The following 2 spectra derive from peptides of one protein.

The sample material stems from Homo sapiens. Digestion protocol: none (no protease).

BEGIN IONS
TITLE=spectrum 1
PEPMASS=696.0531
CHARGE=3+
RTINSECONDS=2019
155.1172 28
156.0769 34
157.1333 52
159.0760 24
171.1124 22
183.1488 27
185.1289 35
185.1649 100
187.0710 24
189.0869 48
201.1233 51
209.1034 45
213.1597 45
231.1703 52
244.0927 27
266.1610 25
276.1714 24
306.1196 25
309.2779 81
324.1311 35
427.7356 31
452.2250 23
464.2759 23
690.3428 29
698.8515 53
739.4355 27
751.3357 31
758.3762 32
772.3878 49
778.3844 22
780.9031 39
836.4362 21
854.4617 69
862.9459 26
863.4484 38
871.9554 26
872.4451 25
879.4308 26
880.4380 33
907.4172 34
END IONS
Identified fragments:
mz,ion
231.17,y2+
171.11,b2+
464.28,b4+
739.44,b6+
854.46,b7+
427.74,b7++
698.85,b12++
772.39,b13++
836.44,b14++
871.96,b15++
213.16,y2-H2O+
690.34,b12-NH3++
862.95,b15-H2O++
863.45,b15-NH3++
Candidate: VAHRFKDLGEENFKALVL, probability 99%

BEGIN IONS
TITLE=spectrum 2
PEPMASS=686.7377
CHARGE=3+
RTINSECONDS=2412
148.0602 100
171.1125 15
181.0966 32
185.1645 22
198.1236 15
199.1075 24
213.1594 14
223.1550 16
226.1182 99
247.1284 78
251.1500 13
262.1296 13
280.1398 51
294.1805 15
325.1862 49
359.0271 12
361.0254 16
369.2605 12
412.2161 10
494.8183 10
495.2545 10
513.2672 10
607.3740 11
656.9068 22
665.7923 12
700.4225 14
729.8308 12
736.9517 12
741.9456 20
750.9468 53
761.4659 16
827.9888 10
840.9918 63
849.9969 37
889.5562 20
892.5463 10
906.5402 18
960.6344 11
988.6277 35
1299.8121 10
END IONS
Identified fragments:
mz,ion
148.06,y1+
247.13,y2+
213.16,b2+
369.26,b3+
761.47,b6+
889.56,b7+
988.63,b8+
494.82,b8++
607.37,b10++
656.91,b11++
700.42,b12++
750.95,b13++
850.00,b15++
906.54,b16++
741.95,b13-H2O++
840.99,b15-H2O++
185.16,a2+
960.63,a8+
171.11,int. TP-CO
181.10,int. TP-H2O
198.12,int. PQ-CO
199.11,int. TP
226.12,int. PQ
325.19,int. VPQ
412.22,int. PQVS
513.27,int. PQVST
Candidate: LVRYTKKVPQVSTPTLVE, probability 99%

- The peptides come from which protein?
  Albumin (ALB, P02768).

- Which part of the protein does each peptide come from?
  VAHRFKDLGEENFKALVL (31-48), LVRYTKKVPQVSTPTLVE (432-449).

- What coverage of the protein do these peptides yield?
  The sequence coverage is 36 of 609 residues, equal to 6%.